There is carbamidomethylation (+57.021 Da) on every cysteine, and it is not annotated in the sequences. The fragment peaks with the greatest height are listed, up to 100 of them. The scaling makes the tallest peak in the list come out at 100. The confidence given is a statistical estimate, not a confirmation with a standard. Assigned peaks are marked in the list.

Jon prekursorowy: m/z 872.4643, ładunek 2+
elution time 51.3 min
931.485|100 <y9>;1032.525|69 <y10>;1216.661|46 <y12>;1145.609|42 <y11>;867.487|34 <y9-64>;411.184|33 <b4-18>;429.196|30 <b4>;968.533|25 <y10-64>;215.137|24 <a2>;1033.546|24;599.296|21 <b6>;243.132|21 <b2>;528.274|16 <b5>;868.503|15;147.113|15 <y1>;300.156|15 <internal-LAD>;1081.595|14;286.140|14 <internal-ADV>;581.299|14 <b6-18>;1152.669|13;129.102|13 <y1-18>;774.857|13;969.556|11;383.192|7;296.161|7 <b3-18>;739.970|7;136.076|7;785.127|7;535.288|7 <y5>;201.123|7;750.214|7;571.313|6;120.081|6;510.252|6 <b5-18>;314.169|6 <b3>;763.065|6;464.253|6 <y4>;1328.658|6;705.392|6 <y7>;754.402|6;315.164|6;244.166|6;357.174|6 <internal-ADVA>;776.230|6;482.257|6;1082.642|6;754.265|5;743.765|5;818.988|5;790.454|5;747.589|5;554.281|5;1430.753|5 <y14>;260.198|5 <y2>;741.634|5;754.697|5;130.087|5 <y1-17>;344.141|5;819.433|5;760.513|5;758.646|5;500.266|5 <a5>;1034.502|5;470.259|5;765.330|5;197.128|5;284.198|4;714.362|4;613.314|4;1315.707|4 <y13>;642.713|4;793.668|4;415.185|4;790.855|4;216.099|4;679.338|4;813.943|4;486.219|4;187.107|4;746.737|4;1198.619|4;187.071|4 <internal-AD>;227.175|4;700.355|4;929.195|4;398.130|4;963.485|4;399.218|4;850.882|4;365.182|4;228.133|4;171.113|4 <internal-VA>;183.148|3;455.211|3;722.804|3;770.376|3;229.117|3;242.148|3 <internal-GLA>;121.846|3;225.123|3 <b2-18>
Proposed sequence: ELADVALTPEGLAGM(ox)IK
How sure: confident
PTMs: oxidation on M15 | Theoretical neutral mass: 1742.9124 Da | Intensity explained: 62% | Species: Bacillus subtilis | Precursor neutral mass: 1742.914 Da

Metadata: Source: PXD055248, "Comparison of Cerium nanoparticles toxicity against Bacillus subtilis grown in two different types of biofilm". Sample source (organism): Bacillus subtilis. The study compares the proteome of Bacillus subtilis grown in two biofilm modes, pellicle biofilm and swarming, and the bacterial response to cerium oxide and SiO2 nanoparticles at high and low concentrations in each mode. Shotgun proteomics was used to find differences linked to growth mode, such as sporulation, and to nanoparticle exposure, such as iron homeostasis. Recorded for this sample: strain: NCIB3610. The peptides come from proteins digested with trypsin. MS/MS acquired on Q Exactive.